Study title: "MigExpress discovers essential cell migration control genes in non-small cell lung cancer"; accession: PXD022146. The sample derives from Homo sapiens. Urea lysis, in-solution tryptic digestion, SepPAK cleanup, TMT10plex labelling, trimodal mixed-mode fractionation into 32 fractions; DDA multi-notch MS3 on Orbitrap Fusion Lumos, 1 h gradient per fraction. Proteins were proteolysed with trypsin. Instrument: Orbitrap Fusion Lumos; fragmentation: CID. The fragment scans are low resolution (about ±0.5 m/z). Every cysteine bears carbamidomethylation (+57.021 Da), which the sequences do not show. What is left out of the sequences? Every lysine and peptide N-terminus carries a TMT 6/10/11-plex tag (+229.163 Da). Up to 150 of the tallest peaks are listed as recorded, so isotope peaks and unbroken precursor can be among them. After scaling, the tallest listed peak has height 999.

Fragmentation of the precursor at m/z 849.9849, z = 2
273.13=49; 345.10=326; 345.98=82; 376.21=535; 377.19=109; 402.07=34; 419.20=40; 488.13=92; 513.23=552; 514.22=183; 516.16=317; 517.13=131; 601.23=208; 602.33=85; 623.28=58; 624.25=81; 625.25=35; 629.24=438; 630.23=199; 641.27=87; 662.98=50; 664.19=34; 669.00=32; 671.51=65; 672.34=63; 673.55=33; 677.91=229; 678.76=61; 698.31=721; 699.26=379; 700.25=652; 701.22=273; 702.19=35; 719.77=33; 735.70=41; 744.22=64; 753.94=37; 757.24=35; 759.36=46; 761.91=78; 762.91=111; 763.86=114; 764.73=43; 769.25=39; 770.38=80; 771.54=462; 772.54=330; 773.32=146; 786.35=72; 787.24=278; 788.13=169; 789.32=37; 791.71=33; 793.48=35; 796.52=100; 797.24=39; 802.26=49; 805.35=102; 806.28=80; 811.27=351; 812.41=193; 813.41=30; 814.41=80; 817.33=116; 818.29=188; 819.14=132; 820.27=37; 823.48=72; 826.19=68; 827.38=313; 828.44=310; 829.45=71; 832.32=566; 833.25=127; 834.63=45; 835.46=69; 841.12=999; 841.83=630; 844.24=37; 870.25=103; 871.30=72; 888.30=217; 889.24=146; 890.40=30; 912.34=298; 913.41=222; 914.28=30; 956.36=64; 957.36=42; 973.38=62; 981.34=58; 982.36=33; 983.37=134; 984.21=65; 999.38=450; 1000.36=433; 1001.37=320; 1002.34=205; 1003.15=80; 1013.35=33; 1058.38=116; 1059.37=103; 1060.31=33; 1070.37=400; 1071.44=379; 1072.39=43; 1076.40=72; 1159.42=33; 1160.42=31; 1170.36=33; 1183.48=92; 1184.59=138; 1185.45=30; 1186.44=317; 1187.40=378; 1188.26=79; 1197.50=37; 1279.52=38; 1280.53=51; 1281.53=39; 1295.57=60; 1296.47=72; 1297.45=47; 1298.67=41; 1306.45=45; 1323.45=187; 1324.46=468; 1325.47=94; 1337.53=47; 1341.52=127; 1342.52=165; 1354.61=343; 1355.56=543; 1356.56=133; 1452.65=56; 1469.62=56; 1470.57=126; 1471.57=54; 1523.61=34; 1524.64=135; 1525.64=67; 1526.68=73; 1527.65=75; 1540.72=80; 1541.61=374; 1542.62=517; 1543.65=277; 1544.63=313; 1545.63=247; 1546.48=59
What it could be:
* DGNLASTLGQHK (prob. 0.99)
Chemical formula: C67[13C]8H125N19[15N]2O23
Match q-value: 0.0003
Residues whose order the peaks leave open: none
Assigned peaks:
| m/z | ion |
|---|---|
| 376.21 | y1 |
| 513.23 | y2 |
| 641.27 | y3 |
| 698.31 | y4 |
| 811.27 | y5 |
| 912.34 | y6 |
| 999.38 | y7 |
| 1070.37 | y8 |
| 1183.48 | y9 |
| 1354.61 | y11 |
| 677.91 | y11(2+) |
| 345.10 | b1 |
| 402.07 | b2 |
| 516.16 | b3 |
| 629.24 | b4 |
| 700.25 | b5 |
| 787.24 | b6 |
| 888.30 | b7 |
| 1058.38 | b9 |
| 1186.44 | b10 |
| 1323.45 | b11 |
| 623.28 | y3-H2O |
| 624.25 | y3-NH3 |
| 793.48 | y5-H2O |
| 769.25 | b6-H2O |
| 870.25 | b7-H2O |
| 983.37 | b8-H2O |
| 1306.45 | b11-NH3 |
| 488.13 | a3 |
| 601.23 | a4 |
| 1295.57 | a11 |
| 841.12 | precursor-H2O(2+) |
| 841.83 | precursor-NH3(2+) |
| 377.19 | y1 iso1 |
| 514.22 | y2 iso1 |
| 517.13 | b3 iso1 |
| 625.25 | y3-NH3 iso1 |
| 630.23 | b4 iso1 |
| 699.26 | y4 iso1 |
| 701.22 | b5 iso1 |
| 788.13 | b6 iso1 |
| 812.41 | y5 iso1 |
| 889.24 | b7 iso1 |
| 913.41 | y6 iso1 |
| 984.21 | b8-H2O iso1 |